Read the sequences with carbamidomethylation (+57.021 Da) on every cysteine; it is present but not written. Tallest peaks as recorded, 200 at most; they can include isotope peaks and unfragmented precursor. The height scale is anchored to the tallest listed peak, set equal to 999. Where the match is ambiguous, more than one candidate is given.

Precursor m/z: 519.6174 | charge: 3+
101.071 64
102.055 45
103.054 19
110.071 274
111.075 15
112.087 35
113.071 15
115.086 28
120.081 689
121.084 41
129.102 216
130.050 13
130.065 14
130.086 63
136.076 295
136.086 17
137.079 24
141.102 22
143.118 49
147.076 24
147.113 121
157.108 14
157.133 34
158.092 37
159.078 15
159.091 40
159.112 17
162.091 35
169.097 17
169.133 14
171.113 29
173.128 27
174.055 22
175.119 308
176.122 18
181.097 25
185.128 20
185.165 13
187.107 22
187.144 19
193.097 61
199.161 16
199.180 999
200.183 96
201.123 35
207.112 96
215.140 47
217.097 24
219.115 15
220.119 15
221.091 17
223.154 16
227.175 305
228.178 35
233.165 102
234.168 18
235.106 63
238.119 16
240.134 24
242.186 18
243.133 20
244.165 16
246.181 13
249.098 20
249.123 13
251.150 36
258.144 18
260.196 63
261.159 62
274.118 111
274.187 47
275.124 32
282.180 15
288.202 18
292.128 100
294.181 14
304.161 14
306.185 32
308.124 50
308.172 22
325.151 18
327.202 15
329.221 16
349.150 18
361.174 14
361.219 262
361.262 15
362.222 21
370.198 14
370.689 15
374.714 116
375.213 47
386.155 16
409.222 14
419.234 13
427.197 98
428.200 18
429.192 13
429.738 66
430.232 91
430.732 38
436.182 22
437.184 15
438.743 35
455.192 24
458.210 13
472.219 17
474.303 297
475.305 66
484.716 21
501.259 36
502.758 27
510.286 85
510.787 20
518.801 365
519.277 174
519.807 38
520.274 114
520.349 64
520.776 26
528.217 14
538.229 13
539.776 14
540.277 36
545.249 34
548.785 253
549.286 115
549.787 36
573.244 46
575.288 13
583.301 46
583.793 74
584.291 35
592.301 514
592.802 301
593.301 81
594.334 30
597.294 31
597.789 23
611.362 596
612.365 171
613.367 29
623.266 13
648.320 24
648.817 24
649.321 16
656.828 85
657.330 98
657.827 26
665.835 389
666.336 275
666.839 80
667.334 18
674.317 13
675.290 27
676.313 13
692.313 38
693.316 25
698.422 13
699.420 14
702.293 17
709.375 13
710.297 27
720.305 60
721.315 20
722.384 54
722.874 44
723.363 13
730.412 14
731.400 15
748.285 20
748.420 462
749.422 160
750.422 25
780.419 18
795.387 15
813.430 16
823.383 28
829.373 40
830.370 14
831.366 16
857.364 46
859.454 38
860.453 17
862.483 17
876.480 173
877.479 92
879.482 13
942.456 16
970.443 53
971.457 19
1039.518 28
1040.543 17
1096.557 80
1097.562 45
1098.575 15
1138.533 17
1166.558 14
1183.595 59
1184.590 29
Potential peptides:
- LLFSGYQHHLSVR (high, 99%)
PTMs: none; Mass error: +2.8 ppm; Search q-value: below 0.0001; From protein: Ceroid-lipofuscinosis neuronal protein 6 (CLN6, Q9NWW5); Location: 137-149; Protein's organism: Homo sapiens; Residues whose order the peaks leave open: G5-Y6
Peak annotations:
101.071 immonium Q
110.071 immonium H
111.075 immonium H isotope
112.087 immonium R-17
120.081 immonium F
121.084 immonium F isotope
136.076 immonium Y
137.079 immonium Y isotope
157.108 y1-18
158.092 y1-17
159.112 internal SV-28
169.097 internal SV-18
173.128 internal LS-28
175.119 y1
176.122 y1 isotope
187.107 internal SV
193.097 internal GY-28
199.180 a2
200.183 a2 isotope
201.123 internal LS
207.112 internal FS-28
217.097 internal FS-18
221.091 internal GY
223.154 internal HL-28
227.175 b2
228.178 b2 isotope
233.165 internal LF-28
234.168 internal LF-28 isotope
235.106 internal FS
251.150 internal HL
261.159 internal LF
274.187 y2
275.124 internal HH
292.128 internal YQ
306.185 y5(2+)
308.124 internal SGY
349.150 internal GYQ
361.219 y3
362.222 y3 isotope
374.714 y6(2+)
375.213 y6(2+) isotope
429.738 y7-18(2+)
430.232 y7-17(2+)
430.732 y7-17(2+) isotope
436.182 internal SGYQ
438.743 y7(2+)
455.192 internal FSGY
474.303 y4
475.305 y4 isotope
539.776 y9-18(2+)
540.277 y9-17(2+)
548.785 y9(2+)
549.286 y9(2+) isotope
549.787 y9(2+) 2nd isotope
583.301 y10-18(2+)
583.793 y10-17(2+)
584.291 y10-17(2+) isotope
592.301 y10(2+)
592.802 y10(2+) isotope
593.301 y10(2+) 2nd isotope
594.334 y5-17
611.362 y5
612.365 y5 isotope
613.367 y5 2nd isotope
656.828 y11-18(2+)
657.330 y11-18(2+) isotope
657.827 y11-18(2+) 2nd isotope
665.835 y11(2+)
666.336 y11(2+) isotope
666.839 y11(2+) 2nd isotope
722.384 y12(2+)
730.412 y6-18
731.400 y6-17
748.420 y6
749.422 y6 isotope
750.422 y6 2nd isotope
859.454 y7-17
860.453 y7-17 isotope
876.480 y7
877.479 y7 isotope
1096.557 y9
1097.562 y9 isotope
1098.575 y9 2nd isotope
1166.558 y10-17
1183.595 y10
1184.590 y10 isotope

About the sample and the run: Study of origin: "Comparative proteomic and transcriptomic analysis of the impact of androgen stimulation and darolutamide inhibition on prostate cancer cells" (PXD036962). The sample was obtained from Homo sapiens. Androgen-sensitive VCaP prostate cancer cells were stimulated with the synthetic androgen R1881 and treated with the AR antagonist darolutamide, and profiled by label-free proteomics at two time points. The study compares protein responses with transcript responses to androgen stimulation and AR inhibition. The sample: strain: VCaP; material: prostate cancer cell line. The sample was digested using trypsin. Data were collected with HCD fragmentation on Q Exactive Plus.